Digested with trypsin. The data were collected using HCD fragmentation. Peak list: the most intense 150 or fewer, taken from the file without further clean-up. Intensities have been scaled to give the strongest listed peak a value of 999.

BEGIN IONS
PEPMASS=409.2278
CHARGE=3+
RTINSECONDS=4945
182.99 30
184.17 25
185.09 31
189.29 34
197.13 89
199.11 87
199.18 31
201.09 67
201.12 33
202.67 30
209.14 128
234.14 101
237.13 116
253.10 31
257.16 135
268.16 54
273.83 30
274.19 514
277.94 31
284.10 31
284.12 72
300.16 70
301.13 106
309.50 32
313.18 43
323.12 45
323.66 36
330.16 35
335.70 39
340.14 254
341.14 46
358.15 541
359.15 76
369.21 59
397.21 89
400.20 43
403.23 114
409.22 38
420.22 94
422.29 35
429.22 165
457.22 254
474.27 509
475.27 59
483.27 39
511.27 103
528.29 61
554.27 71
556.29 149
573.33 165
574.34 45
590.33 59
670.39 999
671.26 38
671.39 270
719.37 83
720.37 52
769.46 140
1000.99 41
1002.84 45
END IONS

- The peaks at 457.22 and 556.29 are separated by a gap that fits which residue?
  The gap comes to 99.07. The residue that fits is valine (V), residue mass 99.07.

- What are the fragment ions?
  274.19 y2 +VR, 403.23 y3 +E, 474.27 y4 +A, 573.33 y5 +V, 670.39 y6 +P, 335.70 y6(2+), 769.46 y7 +V, 457.22 b4, 556.29 b5 +V, 257.16 y2-NH3, 429.22 a4, 528.29 a5, 197.13 VP internal, 201.09 AE internal, 209.14 HV-CO internal, 237.13 HV internal, 268.16 PVA internal, 300.16 VAE internal, 301.13 YH internal, 358.15 GYH internal, 397.21 PVAE internal, 400.20 YHV internal, 359.15 GYH internal isotope, 475.27 y4 isotope, 574.34 y5 isotope, 671.39 y6 isotope

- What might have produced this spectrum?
  VGYHVPVAEVR [99%]

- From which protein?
  Mechanosensitive ion channel MscS domain-containing protein (CT1897, Q8KB92), residues 260 to 270.

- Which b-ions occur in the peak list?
  b4 and b5.

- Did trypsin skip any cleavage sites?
  Count: 0.